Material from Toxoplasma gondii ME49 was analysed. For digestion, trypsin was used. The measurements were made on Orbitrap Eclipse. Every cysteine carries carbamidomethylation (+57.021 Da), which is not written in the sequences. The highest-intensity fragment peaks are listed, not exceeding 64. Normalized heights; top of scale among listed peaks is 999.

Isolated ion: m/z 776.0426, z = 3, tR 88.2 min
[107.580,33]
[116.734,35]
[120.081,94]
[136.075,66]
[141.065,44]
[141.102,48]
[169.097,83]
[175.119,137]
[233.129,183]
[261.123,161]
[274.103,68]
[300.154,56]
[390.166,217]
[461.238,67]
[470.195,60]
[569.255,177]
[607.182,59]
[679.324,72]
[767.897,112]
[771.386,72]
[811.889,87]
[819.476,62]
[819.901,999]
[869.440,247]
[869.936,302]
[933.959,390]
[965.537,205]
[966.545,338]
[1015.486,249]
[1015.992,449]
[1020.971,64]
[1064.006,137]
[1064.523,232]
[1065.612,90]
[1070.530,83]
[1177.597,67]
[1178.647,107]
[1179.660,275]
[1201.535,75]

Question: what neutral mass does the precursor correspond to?
Result 2325.106 Da; calc: (m/z − 1.00728) × 3.

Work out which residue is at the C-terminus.
R, arginine.

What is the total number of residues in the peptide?
It has 20 residues.

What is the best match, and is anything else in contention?
AGAPYEVPAIRPCLFDSCFR
Confidence: near certain
Other possibilities: none found

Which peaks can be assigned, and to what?
y13^2 = 819.901, y16^2 isotope = 1015.992, y15^2 = 933.959, y14^2 isotope = 869.936, y16^2 = 1015.486, y14^2 = 869.440, int. PYE = 390.166, int. PY-CO = 233.129, y4 = 569.255, int. PY = 261.123, y1 = 175.119, y17^2 = 1064.006, F immonium = 120.081, int. AP = 169.097, y9 = 1201.535, y10^2 = 679.324, y12^2 = 771.386, Y immonium = 136.075, int. AP-CO = 141.102

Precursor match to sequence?
With a calculated m/z of 776.0418, the error comes to +1.1 ppm.